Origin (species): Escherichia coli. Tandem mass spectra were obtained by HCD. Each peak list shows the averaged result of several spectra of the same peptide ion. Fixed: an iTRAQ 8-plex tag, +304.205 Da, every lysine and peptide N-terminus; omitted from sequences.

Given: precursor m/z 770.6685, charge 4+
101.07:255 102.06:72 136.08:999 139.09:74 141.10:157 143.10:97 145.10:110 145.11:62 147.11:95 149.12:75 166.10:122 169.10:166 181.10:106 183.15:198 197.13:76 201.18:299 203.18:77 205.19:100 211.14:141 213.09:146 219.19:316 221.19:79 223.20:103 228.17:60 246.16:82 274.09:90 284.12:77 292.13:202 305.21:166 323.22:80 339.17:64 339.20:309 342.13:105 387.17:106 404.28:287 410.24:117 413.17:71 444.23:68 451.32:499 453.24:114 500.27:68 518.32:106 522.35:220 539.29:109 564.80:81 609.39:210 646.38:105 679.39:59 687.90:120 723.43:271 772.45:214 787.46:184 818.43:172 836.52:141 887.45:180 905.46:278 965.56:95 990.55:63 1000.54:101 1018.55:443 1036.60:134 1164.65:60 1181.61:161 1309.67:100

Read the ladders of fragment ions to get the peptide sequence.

The precursor at m/z 770.6685, charge 4+, has a neutral mass of 3078.645 Da.

y series, reading in from the C-terminus, initial value water plus a proton (19.018):
y1 451.32: +432.30 = K(+304.21)
y2 522.35: +71.03 = A
y3 609.39: +87.04 = S
y4 723.43: +114.04 = N
y5 836.52: +113.09 = L/I
y6 965.56: +129.04 = E
y7 1036.60: +71.04 = A
y8 1164.65: +128.05 = Q
MH+ - last y ion: 1915.00 = a gap that this step does not resolve

b fragments, read from the N-terminus, starting with one proton (1.007):
b1 404.28: +403.27 = V with the terminal +304.21
b2 518.32: +114.04 = N
b3 646.38: +128.06 = Q
b5 818.43: +172.05 = a mass that would fit D + G
b6 905.46: +87.03 = S
b7 1018.55: +113.09 = L/I
b8 1181.61: +163.06 = Y
b9 1309.67: +128.06 = Q

Between the cleavages of b 1309.67 and y 1164.65, by the precursor mass: 606.34 = a gap that this step does not resolve

That gives VNQ[gap 172.05]SLYQ[gap 606.34]QAELNSAK; these steps do not settle the rest. Any L could be I.

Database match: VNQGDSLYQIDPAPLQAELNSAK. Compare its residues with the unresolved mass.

Gap 172.05 -> GD (172.048)
Gap 606.34 -> IDPAPL (606.338)
Calculated mass 3078.645 Da; observed 3078.645 Da.

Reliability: almost certain, 99%
Explained peaks:
ion	m/z
Imm-Q	101.07
Imm-E	102.06
Imm-Y	136.08
int PA-CO	141.10
int PA	169.10
int PL-CO	183.15
int PL	211.14
int DP	213.09
int DPA	284.12
int YQ	292.13
cleaved tag	305.21
int PLQ	339.20
b1	404.28
int APLQ	410.24
y1	451.32
b2	518.32
y2	522.35
int PLQAE	539.29
y3	609.39
b3	646.38
y10-NH3++	679.39
y10++	687.90
y4	723.43
b5	818.43
y5	836.52
b6-H2O	887.45
b6	905.46
y6	965.56
a7	990.55
b7-H2O	1000.54
b7	1018.55
y7	1036.60
y8	1164.65
b8	1181.61
b9	1309.67